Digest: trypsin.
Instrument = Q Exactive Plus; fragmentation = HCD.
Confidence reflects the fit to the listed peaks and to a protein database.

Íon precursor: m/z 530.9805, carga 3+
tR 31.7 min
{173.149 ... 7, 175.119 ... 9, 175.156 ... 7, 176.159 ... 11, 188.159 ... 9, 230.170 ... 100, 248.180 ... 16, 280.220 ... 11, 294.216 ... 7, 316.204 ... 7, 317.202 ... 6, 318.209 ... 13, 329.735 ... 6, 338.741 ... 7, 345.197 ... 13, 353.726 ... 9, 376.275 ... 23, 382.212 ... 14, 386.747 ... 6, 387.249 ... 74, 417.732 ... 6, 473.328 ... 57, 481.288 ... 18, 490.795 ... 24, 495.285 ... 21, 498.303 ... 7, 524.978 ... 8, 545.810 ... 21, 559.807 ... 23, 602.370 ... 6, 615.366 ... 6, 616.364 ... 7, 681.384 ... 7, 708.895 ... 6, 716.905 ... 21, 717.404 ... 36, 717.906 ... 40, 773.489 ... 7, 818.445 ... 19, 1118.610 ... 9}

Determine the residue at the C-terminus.
K, that is, lysine.

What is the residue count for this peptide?
It has 8 residues.

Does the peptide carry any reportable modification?
Yes, list a TMT 6/10/11-plex tag on the N-terminus, a TMT 6/10/11-plex tag on K1 and a TMT 6/10/11-plex tag on K8.

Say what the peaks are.
376.275 → y1
473.328 → y2
602.370 → y3
818.445 → y5
294.216 → b1++
329.735 → b2++
773.489 → b3
387.249 → b3++
495.285 → b5++
1118.610 → b6
559.807 → b6++
524.978 → prec-H2O+++
230.170 → cleaved tag

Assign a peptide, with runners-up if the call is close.
1. (+229.16)-K(+229.16)ADSEEPK(+229.16) [99%]

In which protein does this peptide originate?
Nuclear pore complex protein Nup153 (Nup153, E9Q3G8), residues 1110 to 1117.